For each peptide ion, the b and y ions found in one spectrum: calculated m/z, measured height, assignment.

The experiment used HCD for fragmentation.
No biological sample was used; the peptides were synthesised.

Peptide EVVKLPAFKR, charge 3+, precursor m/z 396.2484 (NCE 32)
(175.119, 0.200) <y1>
(225.645, 0.040) <y3++>
(229.118, 0.050) <b2>
(303.214, 0.150) <y2>
(309.690, 0.370) <y5++>
(366.232, 0.080) <y6++>
(430.279, 0.110) <y7++>
(450.282, 0.430) <y3>
(479.813, 0.050) <y8++>
(521.319, 0.350) <y4>
(569.366, 0.020) <b5>
(618.372, 1.000) <y5>
(731.456, 0.270) <y6>
(859.551, 0.040) <y7>

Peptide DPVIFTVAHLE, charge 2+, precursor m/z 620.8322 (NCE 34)
(148.060, 0.050) <y1>
(213.087, 0.360) <b2>
(261.145, 0.040) <y2>
(312.155, 1.000) <b3>
(398.203, 0.330) <y3>
(425.239, 0.170) <b4>
(469.241, 0.160) <y4>
(490.764, 0.020) <b9++>
(563.319, 0.020) <y10++>
(568.309, 0.080) <y5>
(572.308, 0.030) <b5>
(669.357, 0.320) <y6>
(673.356, 0.010) <b6>
(816.425, 0.370) <y7>
(929.509, 0.210) <y8>
(1028.578, 0.040) <y9>

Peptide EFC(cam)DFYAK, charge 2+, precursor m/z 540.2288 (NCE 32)
(147.113, 0.480) <y1>
(218.150, 0.780) <y2>
(277.118, 0.060) <b2>
(381.213, 0.610) <y3>
(402.173, 0.280) <y6++>
(437.149, 0.010) <b3>
(475.707, 0.080) <y7++>
(528.282, 0.620) <y4>
(643.309, 0.930) <y5>
(803.339, 1.000) <y6>
(950.408, 0.060) <y7>

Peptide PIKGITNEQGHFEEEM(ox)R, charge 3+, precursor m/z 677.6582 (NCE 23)
(175.119, 0.033) <y1>
(211.144, 0.300) <b2>
(322.154, 0.111) <y2>
(339.239, 0.156) <b3>
(396.261, 0.056) <b4>
(427.243, 0.011) <b8++>
(451.197, 0.044) <y3>
(491.272, 0.022) <b9++>
(497.208, 0.067) <y7++>
(509.345, 0.067) <b5>
(525.719, 0.044) <y8++>
(580.240, 0.056) <y4>
(588.312, 0.144) <b11++>
(589.748, 0.067) <y9++>
(610.392, 0.022) <b6>
(654.270, 0.033) <y10++>
(661.846, 0.100) <b12++>
(709.282, 0.100) <y5>
(711.291, 0.067) <y11++>
(726.367, 0.044) <b13++>
(761.815, 0.278) <y12++>
(790.889, 0.022) <b14++>
(818.357, 0.122) <y13++>
(846.868, 1.000) <y14++>
(853.478, 0.056) <b8>
(855.410, 0.156) <b15++>
(856.351, 0.133) <y6>
(910.915, 0.956) <y15++>
(967.457, 0.067) <y16++>
(993.409, 0.033) <y7>
(1038.558, 0.033) <b10>
(1050.431, 0.044) <y8>

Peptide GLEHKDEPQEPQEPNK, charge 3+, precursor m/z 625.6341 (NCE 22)
(171.113, 0.040) <b2>
(300.155, 0.030) <b3>
(356.685, 0.260) <y6++>
(358.208, 0.140) <y3>
(405.193, 0.030) <b7++>
(437.214, 0.020) <b4>
(453.719, 0.040) <b8++>
(517.749, 0.260) <b9++>
(533.762, 0.300) <y9++>
(582.270, 1.000) <b10++>
(630.796, 0.030) <b11++>
(712.362, 0.830) <y6>
(719.844, 0.100) <y12++>
(759.347, 0.310) <b13++>
(788.374, 0.280) <y13++>
(809.379, 0.200) <b7>
(841.405, 0.200) <y7>
(852.895, 0.240) <y14++>
(864.895, 0.040) <b15++>
(1163.533, 0.040) <b10>